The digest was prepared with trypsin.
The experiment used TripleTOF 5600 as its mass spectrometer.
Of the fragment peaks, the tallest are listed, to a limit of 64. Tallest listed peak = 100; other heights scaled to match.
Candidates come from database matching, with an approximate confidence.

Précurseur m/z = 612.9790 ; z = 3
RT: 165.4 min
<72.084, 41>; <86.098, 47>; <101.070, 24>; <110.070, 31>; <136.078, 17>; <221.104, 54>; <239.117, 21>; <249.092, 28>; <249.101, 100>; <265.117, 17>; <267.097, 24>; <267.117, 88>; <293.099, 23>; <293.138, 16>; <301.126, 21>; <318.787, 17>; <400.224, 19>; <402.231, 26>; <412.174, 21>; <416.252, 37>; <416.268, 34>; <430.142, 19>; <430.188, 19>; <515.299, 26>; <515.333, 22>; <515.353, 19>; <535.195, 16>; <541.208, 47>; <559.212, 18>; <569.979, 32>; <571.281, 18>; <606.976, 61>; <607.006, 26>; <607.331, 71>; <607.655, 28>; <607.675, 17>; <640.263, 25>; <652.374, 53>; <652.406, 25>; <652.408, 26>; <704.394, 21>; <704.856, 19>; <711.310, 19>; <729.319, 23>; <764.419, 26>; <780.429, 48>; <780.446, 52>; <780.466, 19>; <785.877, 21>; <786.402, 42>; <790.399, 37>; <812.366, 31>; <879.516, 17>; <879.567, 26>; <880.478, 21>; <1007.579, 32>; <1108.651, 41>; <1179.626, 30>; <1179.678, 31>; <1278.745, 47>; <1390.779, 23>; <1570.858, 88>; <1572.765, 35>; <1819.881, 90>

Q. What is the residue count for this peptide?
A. 15 residues.

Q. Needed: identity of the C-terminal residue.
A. Arginine, symbol R.

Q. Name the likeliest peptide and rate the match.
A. EHYEVATQVQHVLQR 99%

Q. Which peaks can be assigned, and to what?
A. 416.268 is y3, 515.333 is y4, 652.374 is y5, 780.446 is y6, 879.516 is y7, 1007.579 is y8, 1108.651 is y9, 1179.678 is y10, 1278.745 is y11, 704.394 is y12(2+), 1570.858 is y13, 569.979 is y14(3+), 267.117 is b2, 430.188 is b3, 559.212 is b4, 729.319 is b6, 1390.779 is y12-NH3, 249.101 is b2-H2O, 412.174 is b3-H2O, 541.208 is b4-H2O, 640.263 is b5-H2O, 711.310 is b6-H2O, 812.366 is b7-H2O, 239.117 is a2, 606.976 is parent-H2O(3+), 607.331 is parent-NH3(3+), 400.224 is internal VATQ, 72.084 is imm V, 86.098 is imm L/I, 101.070 is imm Q, 110.070 is imm H, 136.078 is imm Y, 607.655 is parent-NH3(3+)+i, 607.675 is parent-NH3(3+)+i